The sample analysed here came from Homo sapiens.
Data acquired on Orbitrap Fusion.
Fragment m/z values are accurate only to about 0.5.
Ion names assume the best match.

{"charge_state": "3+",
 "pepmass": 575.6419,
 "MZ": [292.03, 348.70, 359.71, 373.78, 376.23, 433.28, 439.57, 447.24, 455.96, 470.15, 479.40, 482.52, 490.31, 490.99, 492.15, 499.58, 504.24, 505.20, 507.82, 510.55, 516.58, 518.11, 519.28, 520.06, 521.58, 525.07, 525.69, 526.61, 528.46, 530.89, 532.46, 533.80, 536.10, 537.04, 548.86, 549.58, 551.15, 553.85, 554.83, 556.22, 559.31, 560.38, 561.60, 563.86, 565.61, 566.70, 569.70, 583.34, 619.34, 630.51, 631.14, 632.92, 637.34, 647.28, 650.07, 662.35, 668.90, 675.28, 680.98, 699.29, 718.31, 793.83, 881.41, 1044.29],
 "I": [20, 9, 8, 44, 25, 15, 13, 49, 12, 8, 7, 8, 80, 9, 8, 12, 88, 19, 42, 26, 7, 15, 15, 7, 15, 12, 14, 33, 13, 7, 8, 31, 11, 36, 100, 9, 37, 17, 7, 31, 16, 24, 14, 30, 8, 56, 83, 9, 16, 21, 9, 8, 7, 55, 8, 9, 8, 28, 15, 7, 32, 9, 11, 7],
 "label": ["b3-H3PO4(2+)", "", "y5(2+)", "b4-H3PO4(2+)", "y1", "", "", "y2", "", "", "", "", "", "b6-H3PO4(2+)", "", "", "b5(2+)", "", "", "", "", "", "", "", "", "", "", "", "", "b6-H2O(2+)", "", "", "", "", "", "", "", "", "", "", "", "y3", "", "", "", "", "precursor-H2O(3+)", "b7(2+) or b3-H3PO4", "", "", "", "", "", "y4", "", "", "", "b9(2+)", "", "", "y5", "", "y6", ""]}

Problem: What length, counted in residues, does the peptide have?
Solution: Residues: 10.

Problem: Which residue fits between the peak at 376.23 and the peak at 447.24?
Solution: That is a gap of 71.01, so it matches alanine (A) (residue mass 71.04).

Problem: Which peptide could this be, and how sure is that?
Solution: [TMT6plex]-RNT[Phospho]YYASIAK[TMT6plex] [98%]

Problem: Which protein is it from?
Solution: Medium-chain specific acyl-CoA dehydrogenase, mitochondrial (ACADM, P11310), residues 349 to 358.